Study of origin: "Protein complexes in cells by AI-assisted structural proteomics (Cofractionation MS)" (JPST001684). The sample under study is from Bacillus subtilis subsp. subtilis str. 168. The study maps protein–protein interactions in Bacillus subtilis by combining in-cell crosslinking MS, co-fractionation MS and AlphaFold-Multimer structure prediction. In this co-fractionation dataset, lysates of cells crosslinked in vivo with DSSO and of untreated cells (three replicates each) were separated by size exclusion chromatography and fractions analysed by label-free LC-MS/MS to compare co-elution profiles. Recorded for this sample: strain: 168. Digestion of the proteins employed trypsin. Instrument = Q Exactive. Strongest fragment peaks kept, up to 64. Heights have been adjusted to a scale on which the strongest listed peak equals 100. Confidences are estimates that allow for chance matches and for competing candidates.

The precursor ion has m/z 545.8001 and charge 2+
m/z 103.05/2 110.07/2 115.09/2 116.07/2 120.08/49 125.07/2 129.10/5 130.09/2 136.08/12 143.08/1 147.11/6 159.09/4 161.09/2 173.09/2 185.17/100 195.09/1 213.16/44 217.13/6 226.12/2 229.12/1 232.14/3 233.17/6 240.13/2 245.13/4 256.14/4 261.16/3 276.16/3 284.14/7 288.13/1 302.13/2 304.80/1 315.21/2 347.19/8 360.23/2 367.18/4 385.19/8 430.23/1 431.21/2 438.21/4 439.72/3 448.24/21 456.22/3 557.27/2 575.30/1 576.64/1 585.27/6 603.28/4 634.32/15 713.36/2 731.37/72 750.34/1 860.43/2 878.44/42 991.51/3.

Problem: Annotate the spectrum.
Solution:
  147.11 y1+ +K
  276.16 y2+ +E
  347.19 y3+ +A
  448.24 y4+ +T
  634.32 y5+ +W
  731.37 y6+ +P
  878.44 y7+ +F
  439.72 y7++
  213.16 b2+ +VI
  129.10 y1-H2O+
  130.09 y1-NH3+
  430.23 y4-H2O+
  431.21 y4-NH3+
  713.36 y6-H2O+
  860.43 y7-H2O+
  185.17 a2+
  173.09 internal-TA
  217.13 internal-FP-CO
  233.17 internal-IF-CO
  245.13 internal-FP
  256.14 internal-PW-CO
  261.16 internal-IF
  284.14 internal-PW
  288.13 internal-WT
  302.13 internal-TAE
  367.18 internal-PWT-H2O
  385.19 internal-PWT
  456.22 internal-PWTA
  585.27 internal-PWTAE
  120.08 imm. F
  159.09 imm. W

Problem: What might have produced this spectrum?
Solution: VIFPWTAEK
Chance of being right: 99%

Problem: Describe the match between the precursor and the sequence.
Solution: Since the calculated m/z is 545.8002, the error works out to -0.2 ppm.

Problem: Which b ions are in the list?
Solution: b2.

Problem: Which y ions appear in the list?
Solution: y1, y2, y3, y4, y5, y6 and y7.

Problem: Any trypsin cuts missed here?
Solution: Missed sites: 0.